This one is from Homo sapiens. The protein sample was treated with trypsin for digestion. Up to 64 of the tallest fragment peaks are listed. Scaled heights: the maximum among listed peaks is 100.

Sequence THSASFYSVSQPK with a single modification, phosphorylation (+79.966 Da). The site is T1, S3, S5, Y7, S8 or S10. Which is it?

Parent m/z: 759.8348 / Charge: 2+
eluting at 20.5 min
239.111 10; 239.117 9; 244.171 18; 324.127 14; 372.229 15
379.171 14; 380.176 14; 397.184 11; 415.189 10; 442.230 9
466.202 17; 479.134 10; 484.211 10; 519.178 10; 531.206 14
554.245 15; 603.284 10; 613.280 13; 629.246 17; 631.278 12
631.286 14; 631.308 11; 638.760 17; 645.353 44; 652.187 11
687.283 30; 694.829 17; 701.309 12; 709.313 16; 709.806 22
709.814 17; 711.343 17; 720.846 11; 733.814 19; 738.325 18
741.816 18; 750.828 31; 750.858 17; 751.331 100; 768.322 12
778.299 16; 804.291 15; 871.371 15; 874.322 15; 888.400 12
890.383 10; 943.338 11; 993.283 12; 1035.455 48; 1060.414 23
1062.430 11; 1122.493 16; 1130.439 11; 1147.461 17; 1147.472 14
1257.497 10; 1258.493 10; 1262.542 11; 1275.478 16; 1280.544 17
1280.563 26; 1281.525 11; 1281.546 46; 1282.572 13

Y7 fits y(6) at 645.353 and b(7) at 874.322; the alternative, S8, fails to. b(6) at 631.286, y(7) at 888.400 and y(8) at 1035.455 can be matched with the modification on Y7, but not with it on S5. The ions y(6) at 645.353, b(7) at 874.322 and b(9) at 1060.414 fit Y7 and not S10. The modification is assigned to Y7: THSASFY[Phospho]SVSQPK.

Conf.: 99%
Fragment assignments: 372.229 = y(3) | 645.353 = y(6) | 888.400 = y(7) | 1035.455 = y(8) | 1122.493 = y(9) | 1280.563 = y(11) | 709.313 = y(12)²⁺ | 239.111 = b(2) | 397.184 = b(4) | 484.211 = b(5) | 631.286 = b(6) | 874.322 = b(7) | 1060.414 = b(9) | 1147.461 = b(10) | 442.230 = y(4)-NH3 | 871.371 = y(7)-NH3 | 1262.542 = y(11)-H2O | 379.171 = b(4)-H2O | 466.202 = b(5)-H2O | 613.280 = b(6)-H2O | 943.338 = b(8)-H2O | 1257.497 = b(11)-H2O | 1258.493 = b(11)-NH3 | 629.246 = b(11)-H2O²⁺ | 750.828 = parent-H2O²⁺ | 751.331 = parent-NH3²⁺ | 709.814 = y(12)²⁺ iso1